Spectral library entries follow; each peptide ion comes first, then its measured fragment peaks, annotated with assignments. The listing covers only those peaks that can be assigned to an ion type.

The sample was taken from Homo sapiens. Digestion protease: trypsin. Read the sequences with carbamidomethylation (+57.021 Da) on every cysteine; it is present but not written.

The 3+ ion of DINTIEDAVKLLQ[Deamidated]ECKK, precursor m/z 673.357
mz:343.161 ab:40 b3 | mz:358.161 ab:36 internal IED | mz:418.211 ab:26 y3-NH3 | mz:429.203 ab:24 internal IEDA | mz:435.244 ab:57 y3 | mz:524.296 ab:29 y8++ | mz:564.277 ab:87 y4 | mz:675.319 ab:22 y5-H2O | mz:693.326 ab:35 y5 | mz:788.402 ab:60 y6-H2O
mz:806.406 ab:100 y6 | mz:902.479 ab:25 y7-NH3 | mz:919.498 ab:82 y7 | mz:1047.599 ab:60 y8 | mz:1217.708 ab:29 y10 | mz:1443.744 ab:22 y12-H2O
P(correct): 0.99